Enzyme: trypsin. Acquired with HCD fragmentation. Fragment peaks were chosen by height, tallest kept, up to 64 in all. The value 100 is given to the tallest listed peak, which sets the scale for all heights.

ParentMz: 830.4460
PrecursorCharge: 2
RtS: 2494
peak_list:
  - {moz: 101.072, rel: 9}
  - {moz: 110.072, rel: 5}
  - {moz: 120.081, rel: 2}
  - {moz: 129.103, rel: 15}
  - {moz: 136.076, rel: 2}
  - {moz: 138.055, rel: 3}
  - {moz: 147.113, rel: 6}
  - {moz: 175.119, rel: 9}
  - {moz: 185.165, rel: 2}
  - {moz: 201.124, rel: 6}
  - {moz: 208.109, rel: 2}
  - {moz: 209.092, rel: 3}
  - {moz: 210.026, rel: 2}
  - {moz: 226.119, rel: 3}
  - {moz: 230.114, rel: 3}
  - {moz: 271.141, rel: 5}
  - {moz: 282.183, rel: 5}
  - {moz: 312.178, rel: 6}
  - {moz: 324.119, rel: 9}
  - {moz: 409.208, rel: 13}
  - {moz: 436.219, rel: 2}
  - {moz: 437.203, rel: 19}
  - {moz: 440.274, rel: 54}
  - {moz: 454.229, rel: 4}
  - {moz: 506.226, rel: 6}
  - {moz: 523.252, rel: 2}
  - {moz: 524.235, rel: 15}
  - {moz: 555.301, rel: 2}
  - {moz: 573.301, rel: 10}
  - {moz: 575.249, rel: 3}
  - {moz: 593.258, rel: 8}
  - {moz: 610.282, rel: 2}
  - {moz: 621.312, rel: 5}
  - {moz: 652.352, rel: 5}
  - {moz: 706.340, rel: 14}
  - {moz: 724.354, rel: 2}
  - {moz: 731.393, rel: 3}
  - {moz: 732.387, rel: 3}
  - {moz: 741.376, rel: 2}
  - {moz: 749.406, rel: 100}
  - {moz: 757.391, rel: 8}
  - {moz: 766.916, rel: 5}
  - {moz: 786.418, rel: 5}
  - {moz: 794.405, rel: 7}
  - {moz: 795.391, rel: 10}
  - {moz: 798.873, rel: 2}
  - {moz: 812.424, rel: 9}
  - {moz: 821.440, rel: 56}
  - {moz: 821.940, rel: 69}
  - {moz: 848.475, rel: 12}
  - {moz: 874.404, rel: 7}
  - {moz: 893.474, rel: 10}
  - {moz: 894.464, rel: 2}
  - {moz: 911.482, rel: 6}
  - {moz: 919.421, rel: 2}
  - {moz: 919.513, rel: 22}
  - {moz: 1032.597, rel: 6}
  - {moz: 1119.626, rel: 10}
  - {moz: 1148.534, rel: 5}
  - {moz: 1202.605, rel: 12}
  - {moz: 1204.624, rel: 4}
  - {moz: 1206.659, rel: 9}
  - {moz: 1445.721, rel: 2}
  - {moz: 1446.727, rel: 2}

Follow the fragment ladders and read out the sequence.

The 2+ precursor ion, m/z 830.4460, has neutral mass 1658.877 Da.

y-ion ladder, read starting at the C-terminus, from H2O plus a proton (19.018):
y1 147.113: +128.095 = K
y3 440.274: +293.161 = tentatively H + R, order unknown
y4 555.301: +115.027 = D
y5 652.352: +97.051 = P
y6 749.406: +97.054 = P
y7 848.475: +99.069 = V
y8 919.513: +71.038 = A
y9 1032.597: +113.084 = L/I
y10 1119.626: +87.029 = S
y11 1206.659: +87.033 = S
Beyond the last y ion, up to the whole peptide (MH+): 453.23 = a gap (residues unknown)

Reading from the N-terminal end, the b series starts at a proton (1.007):
b2 226.119: +225.112 = tentatively P + Q, order unknown
b4 454.229: +228.110 = tentatively D + L/I, or E + V, or M + P, order unknown
b? 741.376: +287.147 = tentatively M + R, order unknown
b? 911.482: +170.106 = tentatively A + V, or G + L/I, order unknown

These singly charged ions give only part of the sequence: {225.112}{228.110}SSLAVPPD{293.161}K. I and L are not distinguished.

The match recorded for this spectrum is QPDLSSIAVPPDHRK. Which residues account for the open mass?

The gap of 225.112 is QP, calculated 225.111.
The gap of 228.110 is DL, calculated 228.111.
The gap of 293.161 is HR, calculated 293.160.
Its calculated mass is 1658.874 Da, and the precursor gives 1658.877.

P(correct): 99%
Annotation:
y6+: 749.406
parent-NH3++: 821.940
parent-H2O++: 821.440
y3+: 440.274
y8+: 919.513
b4-NH3+: 437.203
y1-H2O+: 129.103
b5-NH3+: 524.235
internal VPPD: 409.208
b12-H2O+: 1202.605
y7+: 848.475
b8-NH3+: 795.391
y10+: 1119.626
b9-H2O+: 893.474
b3-NH3+: 324.119
a1+: 101.072
y11+: 1206.659
b14++: 757.391
b8-H2O+: 794.405
y1+: 147.113
internal LS: 201.124
b9+: 911.482
y9+: 1032.597
immonium H: 110.072
y5+: 652.352
b4+: 454.229
b2+: 226.119
y6-H2O+: 731.393
y6-NH3+: 732.387
b2-NH3+: 209.092
b7-NH3+: 724.354
b4-H2O+: 436.219
b7+: 741.376
b9-NH3+: 894.464
b2-H2O+: 208.109
b5-H2O+: 523.252
b6-H2O+: 610.282
y4+: 555.301